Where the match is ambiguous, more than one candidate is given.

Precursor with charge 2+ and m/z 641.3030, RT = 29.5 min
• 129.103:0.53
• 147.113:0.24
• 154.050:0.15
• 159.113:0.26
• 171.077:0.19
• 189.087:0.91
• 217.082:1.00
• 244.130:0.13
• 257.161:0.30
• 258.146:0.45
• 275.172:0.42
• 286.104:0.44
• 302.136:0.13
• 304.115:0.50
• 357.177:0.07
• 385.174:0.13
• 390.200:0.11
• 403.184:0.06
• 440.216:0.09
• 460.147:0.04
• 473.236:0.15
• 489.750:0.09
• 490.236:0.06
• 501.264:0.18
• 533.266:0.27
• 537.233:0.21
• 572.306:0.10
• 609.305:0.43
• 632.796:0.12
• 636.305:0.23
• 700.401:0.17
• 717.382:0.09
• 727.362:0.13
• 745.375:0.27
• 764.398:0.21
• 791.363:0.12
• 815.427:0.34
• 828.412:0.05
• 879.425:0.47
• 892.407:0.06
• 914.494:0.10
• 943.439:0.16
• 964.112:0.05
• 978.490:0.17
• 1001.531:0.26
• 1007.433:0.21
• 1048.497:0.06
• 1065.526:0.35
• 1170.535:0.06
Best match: SESVDKVM[Oxidation]DQK
Estimated confidence: almost certain
Also possible: n/a
Modified residues: oxidation on M8; Molecular formula: C51H88N14O22S; Calculated mass: 1280.5918 Da; Error: -0.3 ppm; Share of listed intensity explained: 92%; Backbone bonds with an ion: 9 of 10; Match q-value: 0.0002; Species: Homo sapiens; Measured neutral mass: 1280.591 Da; Cleavage: one end was not made by the enzyme
Peak labels:
mz,ion
147.113,y1
275.172,y2
390.200,y3
537.233,y4
636.305,y5
764.398,y6
879.425,y7
440.216,y7++
978.490,y8
489.750,y8++
1065.526,y9
533.266,y9++
217.082,b2
304.115,b3
403.184,b4
745.375,b7
892.407,b8
1007.433,b9
129.103,y1-H2O
257.161,y2-H2O
258.146,y2-NH3
473.236,y4-CH4SO
572.306,y5-CH4SO
700.401,y6-CH4SO
815.427,y7-CH4SO
914.494,y8-CH4SO
1001.531,y9-CH4SO
1048.497,y9-NH3
501.264,y9-CH4SO++
286.104,b3-H2O
385.174,b4-H2O
727.362,b7-H2O
828.412,b8-CH4SO
943.439,b9-CH4SO
189.087,a2
717.382,a7
609.305,precursor-CH4SO++
632.796,precursor-NH3++
244.130,DK internal
302.136,SVD internal
490.236,DKVM[Oxidation] internal

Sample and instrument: Source organism: Homo sapiens. Recorded for this sample: strain: MDA-MB-231; material: cell lysate; extract: RNA pull-down with biotinylated antisense probe, on-bead tryptic digest. Digestion: trypsin. Acquired on Orbitrap Exploris 480 with HCD.